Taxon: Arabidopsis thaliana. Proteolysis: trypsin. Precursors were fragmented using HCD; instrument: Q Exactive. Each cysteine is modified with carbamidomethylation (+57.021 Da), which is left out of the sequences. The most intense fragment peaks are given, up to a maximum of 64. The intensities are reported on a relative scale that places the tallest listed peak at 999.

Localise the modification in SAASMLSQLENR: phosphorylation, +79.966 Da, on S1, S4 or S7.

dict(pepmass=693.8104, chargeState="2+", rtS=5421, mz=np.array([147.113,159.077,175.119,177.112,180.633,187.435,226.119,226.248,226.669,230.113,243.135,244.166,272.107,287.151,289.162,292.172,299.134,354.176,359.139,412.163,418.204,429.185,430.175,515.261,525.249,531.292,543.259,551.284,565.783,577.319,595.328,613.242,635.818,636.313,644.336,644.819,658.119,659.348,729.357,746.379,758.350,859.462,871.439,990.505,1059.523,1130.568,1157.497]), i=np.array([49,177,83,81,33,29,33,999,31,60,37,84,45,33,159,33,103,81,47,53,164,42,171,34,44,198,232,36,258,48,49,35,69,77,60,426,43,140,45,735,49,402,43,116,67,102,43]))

It is on S4, making the peptide SAAS(ph)MLSQLENR. What is seen for b2+ at 159.077, b3+ at 230.113 and y9+ at 1157.497 fits S4 and does not fit S1. With the modification on S4 there is a fit to y6+ at 746.379, y7+ at 859.462 and y8+ at 990.505; with it on S7 there is not.

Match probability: 0.99
Identified fragments: 746.379 y6+ | 644.819 p-H3PO4++ | 859.462 y7+ | 565.783 y10-H3PO4++ | 543.259 b6-H3PO4+ | 531.292 y4+ | 159.077 b2+ | 430.175 b5-H3PO4+ | 418.204 y3+ | 289.162 y2+ | 659.348 y5+ | 990.505 y8+ | 299.134 b4-H3PO4+ | 1130.568 y10-H3PO4+ | 175.119 y1+ | 1059.523 y9-H3PO4+ | 230.113 b3+ | 758.350 b8-H3PO4+ | 729.357 y6-NH3+ | 1157.497 y9+ | 871.439 b9-H3PO4+ | 243.135 int(LE)